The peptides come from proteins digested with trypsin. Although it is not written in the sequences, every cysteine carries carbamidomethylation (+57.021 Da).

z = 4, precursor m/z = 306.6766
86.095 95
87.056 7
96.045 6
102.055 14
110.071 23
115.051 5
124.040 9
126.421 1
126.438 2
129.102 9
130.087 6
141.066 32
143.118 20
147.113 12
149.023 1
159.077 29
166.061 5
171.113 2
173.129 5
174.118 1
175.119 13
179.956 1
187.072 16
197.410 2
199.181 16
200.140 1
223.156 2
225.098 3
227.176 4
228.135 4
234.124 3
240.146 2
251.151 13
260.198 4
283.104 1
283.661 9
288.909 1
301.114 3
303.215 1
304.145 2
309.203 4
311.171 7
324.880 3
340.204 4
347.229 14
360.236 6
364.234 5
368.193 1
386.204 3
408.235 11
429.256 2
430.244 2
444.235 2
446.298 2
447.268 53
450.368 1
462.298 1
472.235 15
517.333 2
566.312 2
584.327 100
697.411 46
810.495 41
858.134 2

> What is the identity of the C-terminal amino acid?
It is arginine (R).

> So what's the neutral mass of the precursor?
Take the m/z, subtract 1.00728, multiply what remains by 4, and you get 1222.677 Da.

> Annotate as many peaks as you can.
175.119 = y1 +R | 303.215 = y2 +K | 360.236 = y3 +G | 447.268 = y4 +S | 584.327 = y5 +H | 697.411 = y6 +L | 810.495 = y7 +L | 462.298 = y8++ +I | 187.072 = b2 +GE | 301.114 = b4 +GG | 429.256 = y4-H2O | 430.244 = y4-NH3 | 566.312 = y5-H2O | 283.661 = y5-H2O++ | 340.204 = y6-H2O++ | 283.104 = b4-H2O | 159.077 = a2 | 87.056 = internal GG-CO | 115.051 = internal GG | 143.118 = internal GI-CO | 171.113 = internal GI | 199.181 = internal IL-CO | 223.156 = internal LH-CO | 225.098 = internal HS | 227.176 = internal IL | 228.135 = internal GGI | 251.151 = internal LH | 364.234 = internal LLH | 86.095 = immonium L/I | 102.055 = immonium E | 110.071 = immonium H

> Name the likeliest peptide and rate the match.
#1 GEGGILLHSGKR (confidence 0.99)
Looks chimeric with: M(+15.99)RPAVSIK, 3+, precursor 306.51. Ions: 147.113 = y1 | 260.198 = y2 | 304.145 = b2 | 347.229 = y3 | 446.298 = y4 | 472.235 = b4 | 517.333 = y5